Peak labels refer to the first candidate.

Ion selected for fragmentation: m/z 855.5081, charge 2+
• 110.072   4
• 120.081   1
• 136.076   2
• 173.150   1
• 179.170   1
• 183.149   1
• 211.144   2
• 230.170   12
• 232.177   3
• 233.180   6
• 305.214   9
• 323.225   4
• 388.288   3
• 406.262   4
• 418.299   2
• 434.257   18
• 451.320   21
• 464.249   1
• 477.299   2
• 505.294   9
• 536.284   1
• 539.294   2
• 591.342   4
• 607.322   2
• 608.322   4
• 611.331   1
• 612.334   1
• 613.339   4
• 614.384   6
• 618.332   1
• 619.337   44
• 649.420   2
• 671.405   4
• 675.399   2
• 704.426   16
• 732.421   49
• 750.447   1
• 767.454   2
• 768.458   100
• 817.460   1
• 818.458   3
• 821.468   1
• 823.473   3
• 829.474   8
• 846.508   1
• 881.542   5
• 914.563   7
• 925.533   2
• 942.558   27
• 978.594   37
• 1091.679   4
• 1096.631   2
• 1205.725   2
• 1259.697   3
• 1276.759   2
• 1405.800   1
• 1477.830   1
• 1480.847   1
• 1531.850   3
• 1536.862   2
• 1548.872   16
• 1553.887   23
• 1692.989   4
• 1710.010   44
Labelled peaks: 451.320 -> y1, 614.384 -> y2, 671.405 -> y3, 768.458 -> y4, 881.542 -> y5, 978.594 -> y6, 1091.679 -> y7, 1205.725 -> y8, 1276.759 -> y9, 434.257 -> b1, 505.294 -> b2, 619.337 -> b3, 732.421 -> b4, 829.474 -> b5, 942.558 -> b6, 1096.631 -> b8, 1259.697 -> b9, 750.447 -> y4-H2O, 925.533 -> b6-NH3, 406.262 -> a1, 477.299 -> a2, 591.342 -> a3, 704.426 -> a4, 914.563 -> a6, 846.508 -> prec-H2O++, 1710.010 -> prec, 183.149 -> int LP-CO, 211.144 -> int LP, 136.076 -> immonium Y, 305.214 -> cleaved tag
Top candidate: [TMTpro]-EANLPLPGYK[TMTpro], probability 99%
PTMs: a TMTpro tag on the N-terminus and a TMTpro tag on K10 | Molecular formula: C67[13C]14H130N14[15N]4O21 | Precursor error: +0.4 ppm | Cleavages seen: 9 of 9 | Protein match: Plastin-3 (PLS3, A0A9F2PLN9) | Location: 41-50 | Order not fixed by the main ion series: none

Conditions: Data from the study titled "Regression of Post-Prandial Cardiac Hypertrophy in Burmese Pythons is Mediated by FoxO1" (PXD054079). Organism: Python bivittatus. Ventricle lysed in SDS buffer, reduced/alkylated, SP3 digestion with Lys-C/trypsin, TMTpro 16-plex labelling, high-pH reversed-phase fractionation into 12 fractions, nano C18 LC on Q Exactive HF-X, HCD MS2 data-dependent top-15. The sample: material: heart ventricle tissue; mixed: pooled feeding timepoints (TMT multiplex). Digestion: trypsin. For these measurements the instrument was Q Exactive HF-X. Charge deconvolution was applied to those fragments whose charge was readable.